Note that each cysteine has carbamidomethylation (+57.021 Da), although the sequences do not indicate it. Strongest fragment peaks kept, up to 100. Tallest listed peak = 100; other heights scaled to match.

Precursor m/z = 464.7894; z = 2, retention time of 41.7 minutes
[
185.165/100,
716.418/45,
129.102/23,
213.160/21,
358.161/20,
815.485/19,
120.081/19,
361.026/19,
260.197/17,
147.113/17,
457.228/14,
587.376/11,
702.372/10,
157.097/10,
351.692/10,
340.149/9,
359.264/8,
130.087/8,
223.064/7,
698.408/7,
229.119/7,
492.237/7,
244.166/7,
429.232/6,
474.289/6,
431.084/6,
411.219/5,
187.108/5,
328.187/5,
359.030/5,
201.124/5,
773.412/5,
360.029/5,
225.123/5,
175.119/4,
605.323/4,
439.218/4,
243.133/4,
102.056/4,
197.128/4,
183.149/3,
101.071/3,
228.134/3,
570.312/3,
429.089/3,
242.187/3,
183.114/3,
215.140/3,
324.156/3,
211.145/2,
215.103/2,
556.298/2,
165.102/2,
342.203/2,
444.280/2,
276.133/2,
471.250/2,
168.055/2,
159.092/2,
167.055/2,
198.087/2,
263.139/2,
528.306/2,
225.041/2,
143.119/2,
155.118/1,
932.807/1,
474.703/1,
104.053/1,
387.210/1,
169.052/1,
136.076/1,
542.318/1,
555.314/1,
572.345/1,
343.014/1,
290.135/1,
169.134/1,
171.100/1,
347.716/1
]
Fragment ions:
m/z 147.113: y1 +K
m/z 260.197: y2 +L
m/z 359.264: y3 +V
m/z 474.289: y4 +D
m/z 587.376: y5 +L
m/z 716.418: y6 +E
m/z 815.485: y7 +V
m/z 213.160: b2 +LV
m/z 342.203: b3 +E
m/z 570.312: b5 +LD
m/z 129.102: y1-H2O
m/z 130.087: y1-NH3
m/z 242.187: y2-H2O
m/z 698.408: y6-H2O
m/z 185.165: a2
m/z 542.318: a5
m/z 187.108: int(DV-CO)
m/z 201.124: int(VE-CO)
m/z 215.103: int(DV)
m/z 215.140: int(EL-CO)
m/z 225.123: int(EL-H2O)
m/z 229.119: int(VE)
m/z 243.133: int(EL)
m/z 328.187: int(LDV)
m/z 340.149: int(ELD-H2O)
m/z 358.161: int(ELD)
m/z 457.228: int(VELD)
m/z 102.056: Imm-E
Proposed peptide: LVELDVLK
Est. probability: 0.99
Not ruled out: none in contention
Mods: none; Molecular formula: C43H77N9O13; Monoisotopic mass: 927.5641 Da; Error: +0.2 ppm; Intensity explained: 65%; Neutral mass: 927.564 Da; Order taken from the database: none

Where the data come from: The digest was prepared with trypsin. Fragmentation was carried out by HCD, with Q Exactive HF as the instrument.